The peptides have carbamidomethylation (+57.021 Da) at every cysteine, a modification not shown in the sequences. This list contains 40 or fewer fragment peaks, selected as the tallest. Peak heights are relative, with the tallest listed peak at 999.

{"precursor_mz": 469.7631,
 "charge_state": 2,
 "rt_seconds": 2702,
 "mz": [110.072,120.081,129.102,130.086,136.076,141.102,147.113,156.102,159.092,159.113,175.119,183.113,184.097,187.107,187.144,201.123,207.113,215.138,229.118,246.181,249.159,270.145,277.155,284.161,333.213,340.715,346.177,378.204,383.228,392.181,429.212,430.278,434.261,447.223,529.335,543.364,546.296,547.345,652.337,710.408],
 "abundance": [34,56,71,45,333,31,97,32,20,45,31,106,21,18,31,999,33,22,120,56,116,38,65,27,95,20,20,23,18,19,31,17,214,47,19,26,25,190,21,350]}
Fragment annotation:
129.10,y1-H2O
130.09,y1-NH3
136.08,imm Y
147.11,y1
159.11,SV-CO internal
187.11,SV internal
187.14,IT-CO internal
201.12,a2
215.14,IT internal
229.12,b2
246.18,y2
249.16,LY-CO internal
277.16,LY internal
333.21,y3
378.20,YIT internal
392.18,b3
434.26,y4
529.34,y5-H2O
547.35,y5
710.41,y6
Peptide call: DLYITSVK
Confidence in the match: almost certain, 99%
Formula: C43H71N9O14
Calculated monoisotopic mass: 937.5120 Da
Error: -0.4 ppm
Intensity explained: 82%
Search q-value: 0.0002
Protein: Intraflagellar transport protein 80 homolog (Ift80, Q8K057)
Location: 487-494

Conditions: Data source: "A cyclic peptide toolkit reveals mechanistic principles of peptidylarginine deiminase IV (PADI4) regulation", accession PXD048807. The biological source of the sample is Mus musculus. Experimental condition: strain: E14 mouse embryonic stem cells; material: cell lysate; genotype: stable expression of human PADI4; extract: cyclic peptide pull-down. The enzyme used for digestion was trypsin. Mass spectrometer Q Exactive, fragmentation HCD.